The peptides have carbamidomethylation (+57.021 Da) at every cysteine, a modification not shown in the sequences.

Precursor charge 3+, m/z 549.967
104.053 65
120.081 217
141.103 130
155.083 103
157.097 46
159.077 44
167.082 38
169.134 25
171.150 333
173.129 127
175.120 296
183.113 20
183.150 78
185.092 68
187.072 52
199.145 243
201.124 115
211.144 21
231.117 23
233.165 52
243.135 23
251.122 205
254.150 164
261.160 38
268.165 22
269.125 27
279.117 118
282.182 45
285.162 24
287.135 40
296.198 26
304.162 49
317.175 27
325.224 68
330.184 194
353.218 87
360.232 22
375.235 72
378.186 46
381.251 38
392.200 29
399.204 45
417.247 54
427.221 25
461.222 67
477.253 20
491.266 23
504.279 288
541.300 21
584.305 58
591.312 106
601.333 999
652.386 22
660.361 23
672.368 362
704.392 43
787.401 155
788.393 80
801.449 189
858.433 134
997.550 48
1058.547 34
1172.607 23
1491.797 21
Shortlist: {"VVMFLSLADAPSIER": "99%"}
Modifications: none; Elemental formula: C74H122N18O22S; Matched intensity: 73%; Bonds covered: 12 of 14; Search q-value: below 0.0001; Neutral mass: 1646.879 Da
Marked peaks:
104.053 65 immonium M
120.081 217 immonium F
141.103 130 ?
155.083 103 ?
157.097 46 int(PS-CO)
159.077 44 int(AD-CO)
167.082 38 int(PS-H2O)
169.134 25 ?
171.150 333 a(2)
173.129 127 int(LS-CO)
175.120 296 y(1)
183.113 20 int(LS-H2O)
183.150 78 ?
185.092 68 int(PS)
187.072 52 int(AD)
199.145 243 b(2)
201.124 115 int(LS)
211.144 21 ?
231.117 23 int(VM)
233.165 52 int(FL-CO)
243.135 23 int(IE)
251.122 205 int(MF-CO)
254.150 164 ?
261.160 38 int(FL)
268.165 22 ?
269.125 27 ?
279.117 118 int(MF)
282.182 45 ?
285.162 24 ?
287.135 40 y(2)-NH3
296.198 26 ?
304.162 49 y(2)
317.175 27 ?
325.224 68 ?
330.184 194 b(3)
353.218 87 ?
360.232 22 ?
375.235 72 ?
378.186 46 int(VMF)
381.251 38 ?
392.200 29 int(MFL)
399.204 45 ?
417.247 54 y(3)
427.221 25 int(PSIE)
461.222 67 ?
477.253 20 b(4)
491.266 23 ?
504.279 288 y(4)
541.300 21 ?
584.305 58 y(5)-NH3
591.312 106 ?
601.333 999 y(5)
652.386 22 ?
660.361 23 ?
672.368 362 y(6)
704.392 43 ?
787.401 155 y(7)
788.393 80 ?
801.449 189 ?
858.433 134 y(8)
997.550 48 ?
1058.547 34 y(10)
1172.607 23 ?
1491.797 21 ?
Likely also present: LWPGVVPVPITDSIR [z=3] - y(3) 375.235, y(5) 591.312, b(6) 652.386, y(6) 704.392, y(7) 801.449

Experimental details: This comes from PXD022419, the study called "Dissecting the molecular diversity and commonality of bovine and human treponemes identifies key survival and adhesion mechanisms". Enzymatic digestion was performed using trypsin. Measured on Q Exactive.